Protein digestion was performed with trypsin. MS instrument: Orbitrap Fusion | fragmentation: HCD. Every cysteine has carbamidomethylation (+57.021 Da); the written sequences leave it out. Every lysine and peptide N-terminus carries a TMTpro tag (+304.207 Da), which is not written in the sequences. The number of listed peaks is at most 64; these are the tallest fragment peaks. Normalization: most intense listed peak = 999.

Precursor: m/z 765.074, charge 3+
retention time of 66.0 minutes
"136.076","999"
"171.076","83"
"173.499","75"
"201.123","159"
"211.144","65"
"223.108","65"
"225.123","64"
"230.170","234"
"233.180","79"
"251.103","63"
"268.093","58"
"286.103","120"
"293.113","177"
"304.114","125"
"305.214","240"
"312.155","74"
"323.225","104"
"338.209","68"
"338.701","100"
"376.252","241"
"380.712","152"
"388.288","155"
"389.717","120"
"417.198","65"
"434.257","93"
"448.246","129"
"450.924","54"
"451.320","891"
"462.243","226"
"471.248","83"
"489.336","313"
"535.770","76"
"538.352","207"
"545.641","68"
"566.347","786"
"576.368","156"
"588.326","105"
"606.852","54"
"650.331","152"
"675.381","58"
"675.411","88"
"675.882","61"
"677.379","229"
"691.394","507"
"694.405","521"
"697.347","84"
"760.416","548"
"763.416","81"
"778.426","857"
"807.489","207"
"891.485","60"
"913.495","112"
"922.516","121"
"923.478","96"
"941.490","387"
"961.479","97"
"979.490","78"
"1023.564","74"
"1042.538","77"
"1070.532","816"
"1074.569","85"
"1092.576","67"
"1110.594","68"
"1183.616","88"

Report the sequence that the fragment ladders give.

The precursor appears at m/z 765.074 with charge 3+; its neutral mass is 2292.200 Da.

y ions: C-terminus first, starting mass water plus a proton (19.018):
y1 451.320: +432.302 = K(+304.21)
y2 566.347: +115.027 = D
y3 694.405: +128.058 = Q
y4 807.489: +113.084 = L/I
y5 922.516: +115.027 = D
y6 1023.564: +101.048 = T
y7 1110.594: +87.030 = S
Remainder from the last y ion to MH+: 1182.61 = a gap of unknown composition

Take a proton (1.007) as the start and read the b series from the N-terminus:
b1 376.252: +375.245 = A with the terminal +304.21
b2 489.336: +113.084 = L/I
b3 576.368: +87.032 = S
b4 691.394: +115.026 = D
b5 778.426: +87.032 = S
b6 941.490: +163.064 = Y
b7 1070.532: +129.042 = E
b8 1183.616: +113.084 = L/I

Peptide matched to the spectrum: ALSDSYELSTDLQDK, computed mass 2292.198 Da. These steps cannot tell L from I.

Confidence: high
Identified fragments:
* 136.076 = immonium Y
* 201.123 = internal LS
* 223.108 = internal SY-CO
* 251.103 = internal SY
* 286.103 = internal STD-H2O
* 293.113 = internal YE
* 304.114 = internal STD
* 305.214 = tag ion
* 338.701 = y3-H2O²⁺
* 376.252 = b1
* 417.198 = internal LSTD
* 451.320 = y1
* 489.336 = b2
* 566.347 = y2
* 576.368 = b3
* 677.379 = y3-NH3
* 691.394 = b4
* 694.405 = y3
* 760.416 = b5-H2O
* 778.426 = b5
* 807.489 = y4
* 913.495 = a6
* 922.516 = y5
* 923.478 = b6-H2O
* 941.490 = b6
* 1023.564 = y6
* 1042.538 = a7
* 1070.532 = b7
* 1092.576 = y7-H2O
* 1110.594 = y7
* 1183.616 = b8